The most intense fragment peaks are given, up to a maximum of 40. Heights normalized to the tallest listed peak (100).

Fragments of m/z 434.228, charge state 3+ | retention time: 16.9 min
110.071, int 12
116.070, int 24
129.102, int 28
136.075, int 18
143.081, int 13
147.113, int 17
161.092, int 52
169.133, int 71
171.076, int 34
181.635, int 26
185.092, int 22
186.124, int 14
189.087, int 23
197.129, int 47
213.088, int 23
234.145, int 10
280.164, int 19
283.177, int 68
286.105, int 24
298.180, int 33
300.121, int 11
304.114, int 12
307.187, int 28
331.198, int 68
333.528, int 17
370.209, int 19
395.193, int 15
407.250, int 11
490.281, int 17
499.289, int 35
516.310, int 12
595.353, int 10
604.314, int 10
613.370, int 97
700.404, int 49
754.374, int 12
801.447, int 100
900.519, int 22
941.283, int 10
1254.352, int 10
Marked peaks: 129.102 = y(1)-H2O | 147.113 = y(1) | 161.092 = a(2) | 169.133 = internal-PV-CO | 171.076 = b(2)-H2O | 185.092 = internal-SP | 186.124 = internal-GK | 189.087 = b(2) | 197.129 = internal-PV | 213.088 = internal-DP | 234.145 = y(2) | 283.177 = internal-PGK | 286.105 = b(3)-H2O | 298.180 = y(6)-H2O++ | 300.121 = internal-SDP | 304.114 = b(3) | 307.187 = y(6)++ | 331.198 = y(3) | 370.209 = internal-SPGK | 490.281 = y(10)-H2O++ | 499.289 = y(10)++ | 516.310 = y(5) | 595.353 = y(6)-H2O | 613.370 = y(6) | 700.404 = y(7) | 801.447 = y(8) | 900.519 = y(9)
Suggested sequence: TSDPVTSPGKPSK (confidence 99%)
PTMs: none | Formula: C55H93N15O21 | Calculated monoisotopic mass: 1299.6670 Da | Cleavages seen: 10 of 12 | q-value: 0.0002 | Order not shown by the fragments: T1-S2, G9-K10

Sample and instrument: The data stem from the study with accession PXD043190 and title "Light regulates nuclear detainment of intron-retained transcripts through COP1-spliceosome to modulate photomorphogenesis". The specimen is from Arabidopsis thaliana. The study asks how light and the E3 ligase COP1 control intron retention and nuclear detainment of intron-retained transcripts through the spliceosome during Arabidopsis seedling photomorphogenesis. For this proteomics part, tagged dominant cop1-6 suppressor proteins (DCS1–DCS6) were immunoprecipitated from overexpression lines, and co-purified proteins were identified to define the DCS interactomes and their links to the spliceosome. Sample details: genotype: DCS3 overexpression (HA tag); treatment: immunoprecipitation bait DCS3 (HA tag). Protease for the digest: trypsin. Peptides were fragmented with HCD and the spectra were recorded on Orbitrap Fusion.